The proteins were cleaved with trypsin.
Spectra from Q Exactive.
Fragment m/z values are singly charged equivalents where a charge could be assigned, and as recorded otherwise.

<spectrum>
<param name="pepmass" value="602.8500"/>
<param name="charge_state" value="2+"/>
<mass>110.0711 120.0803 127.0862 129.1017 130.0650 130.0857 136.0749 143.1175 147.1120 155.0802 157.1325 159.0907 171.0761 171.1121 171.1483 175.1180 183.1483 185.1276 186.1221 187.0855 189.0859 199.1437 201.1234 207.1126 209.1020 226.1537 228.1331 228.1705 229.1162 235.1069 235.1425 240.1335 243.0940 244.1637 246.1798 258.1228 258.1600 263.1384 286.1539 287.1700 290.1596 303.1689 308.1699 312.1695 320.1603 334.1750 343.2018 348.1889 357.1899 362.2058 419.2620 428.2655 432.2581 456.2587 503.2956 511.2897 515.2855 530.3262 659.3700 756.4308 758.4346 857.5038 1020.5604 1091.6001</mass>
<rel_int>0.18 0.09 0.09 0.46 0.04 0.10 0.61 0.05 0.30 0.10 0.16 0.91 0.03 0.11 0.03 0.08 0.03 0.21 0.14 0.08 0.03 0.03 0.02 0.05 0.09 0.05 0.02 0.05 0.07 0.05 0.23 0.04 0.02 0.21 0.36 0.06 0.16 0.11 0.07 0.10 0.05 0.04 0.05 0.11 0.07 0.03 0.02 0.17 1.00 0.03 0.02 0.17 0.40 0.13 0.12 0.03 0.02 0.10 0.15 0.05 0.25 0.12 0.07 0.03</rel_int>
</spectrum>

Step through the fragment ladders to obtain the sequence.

Precursor record: m/z 602.8500 | charge 2+ | neutral mass 1203.685 Da.

y ladder as read from the C-terminus, with water plus a proton (19.018) as the base:
y1 147.1120: +128.0942 = K
y2 244.1637: +97.0517 = P
y ion 530.3262: +286.1625 = a gap (residues unknown)
y ion 659.3700: +129.0438 = E
y ion 758.4346: +99.0646 = V
y ion 857.5038: +99.0692 = V
y ion 1020.5604: +163.0566 = Y
y ion 1091.6001: +71.0397 = A
Beyond the last y ion, up to the whole peptide (MH+): 113.09 = L/I

Start at 1.007 (a proton) and follow the b series from the N-terminus:
b2 185.1276: +184.1203 = tentatively A + L/I, order unknown
b3 348.1889: +163.0613 = Y

From these steps alone: LAYVVE<286.1625>PK. L stands for leucine or isoleucine, which have the same mass.

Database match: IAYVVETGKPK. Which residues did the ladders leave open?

286.1625 = TGK (calculated 286.164)
Its calculated mass is 1203.686 Da, and the precursor gives 1203.685.

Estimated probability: 0.99
Fragment assignments: 147.1120 (y1), 244.1637 (y2), 530.3262 (y5), 659.3700 (y6), 758.4346 (y7), 857.5038 (y8), 1020.5604 (y9), 1091.6001 (y10), 185.1276 (b2), 348.1889 (b3), 129.1017 (y1-H2O), 130.0857 (y1-NH3), 226.1537 (y2-H2O), 157.1325 (a2), 287.1700 (internal-TGK), 334.1750 (internal-AYV), 362.2058 (internal-YVV), 136.0749 (immonium Y)